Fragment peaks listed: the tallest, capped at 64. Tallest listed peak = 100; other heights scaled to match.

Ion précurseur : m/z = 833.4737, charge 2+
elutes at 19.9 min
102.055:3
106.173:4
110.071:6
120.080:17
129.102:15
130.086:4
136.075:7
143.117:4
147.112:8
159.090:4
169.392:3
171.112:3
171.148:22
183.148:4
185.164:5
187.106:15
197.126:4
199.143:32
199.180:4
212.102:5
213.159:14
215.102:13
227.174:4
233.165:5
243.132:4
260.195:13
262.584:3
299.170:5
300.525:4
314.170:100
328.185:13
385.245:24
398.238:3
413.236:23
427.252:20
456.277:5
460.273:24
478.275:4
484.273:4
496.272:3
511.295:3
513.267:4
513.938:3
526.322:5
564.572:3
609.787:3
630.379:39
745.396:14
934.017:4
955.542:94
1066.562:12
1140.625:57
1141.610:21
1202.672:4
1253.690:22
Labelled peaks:
| m/z | ion |
|---|---|
| 129.10 | y1-H2O |
| 130.09 | y1-NH3 |
| 143.12 | int. LG-CO |
| 147.11 | y1 |
| 171.11 | int. LG |
| 171.15 | a2 |
| 185.16 | int. VL-CO |
| 187.11 | int. VD-CO |
| 199.14 | b2 |
| 213.16 | int. VL |
| 215.10 | int. VD |
| 260.20 | y2 |
| 299.17 | int. LGQ |
| 314.17 | b3 |
| 328.19 | int. DVL |
| 385.25 | y3-H2O |
| 398.24 | int. VLGQ |
| 413.24 | b4 |
| 427.25 | int. VDVL |
| 460.27 | y4 |
| 478.28 | y9++ |
| 496.27 | int. PIDGL |
| 526.32 | b5 |
| 630.38 | y6 |
| 745.40 | y7 |
| 955.54 | y9 |
| 1066.56 | y10-NH3 |
| 1140.63 | y11 |
| 1253.69 | y12 |
Ranking:
  VVDVLGQPIDGLGE(me)LK	very likely, 90%
Modifications: methylation on E14
Theoretical neutral mass: 1664.9349 Da
Error: -1.2 ppm
Explained intensity: 82%
Protein's organism: Dictyostelium discoideum
Neutral mass: 1664.933 Da

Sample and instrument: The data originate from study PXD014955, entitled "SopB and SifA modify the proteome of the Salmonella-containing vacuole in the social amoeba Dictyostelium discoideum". Organisms in this study: Dictyostelium discoideum and Salmonella enterica subsp. enterica serovar Typhimurium str. 14028S. Experimental condition: fraction: gel slice 2. Peptides were produced with trypsin as the protease. Fragmentation was carried out by HCD, with Q Exactive as the instrument.